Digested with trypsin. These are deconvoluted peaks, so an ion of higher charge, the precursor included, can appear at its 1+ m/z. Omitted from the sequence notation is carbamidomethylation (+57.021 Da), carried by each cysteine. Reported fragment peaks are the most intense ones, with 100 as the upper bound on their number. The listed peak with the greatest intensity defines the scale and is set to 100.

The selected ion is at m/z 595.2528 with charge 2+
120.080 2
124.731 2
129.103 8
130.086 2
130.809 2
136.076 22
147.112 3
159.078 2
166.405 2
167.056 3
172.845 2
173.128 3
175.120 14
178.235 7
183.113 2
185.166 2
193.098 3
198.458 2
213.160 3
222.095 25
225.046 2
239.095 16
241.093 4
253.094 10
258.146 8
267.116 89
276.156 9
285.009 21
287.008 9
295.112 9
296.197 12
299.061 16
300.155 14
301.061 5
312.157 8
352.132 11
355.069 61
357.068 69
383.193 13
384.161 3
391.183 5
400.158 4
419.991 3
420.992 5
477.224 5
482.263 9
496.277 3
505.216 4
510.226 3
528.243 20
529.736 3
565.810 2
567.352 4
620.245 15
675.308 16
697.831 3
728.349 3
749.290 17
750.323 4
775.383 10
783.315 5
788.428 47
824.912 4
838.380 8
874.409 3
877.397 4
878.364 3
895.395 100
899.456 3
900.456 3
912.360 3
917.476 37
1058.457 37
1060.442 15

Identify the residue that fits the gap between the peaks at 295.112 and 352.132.
Delta = 57.020; match: glycine (G) (residue mass 57.021).

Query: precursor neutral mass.
First m/z − 1.00728, then × 2: 1188.491 Da.

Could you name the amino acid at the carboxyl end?
K, lysine.

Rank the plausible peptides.
MYGYFHDEK (confident)

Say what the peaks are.
120.080 (Imm-F) | 129.103 (y1-H2O) | 130.086 (y1-NH3) | 136.076 (Imm-Y) | 147.112 (y1) | 258.146 (y2-H2O) | 267.116 (a2) | 276.156 (y2) | 295.112 (b2) | 352.132 (b3) | 391.183 (y3) | 505.216 (int(GYFH)) | 510.226 (y4-H2O) | 528.243 (y4) | 529.736 (y8++) | 675.308 (y5) | 838.380 (y6) | 878.364 (y7-NH3) | 895.395 (y7) | 1058.457 (y8)

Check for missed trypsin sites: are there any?
No missed sites.

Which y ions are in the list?
y1, y2, y3, y4, y5, y6, y7 and y8.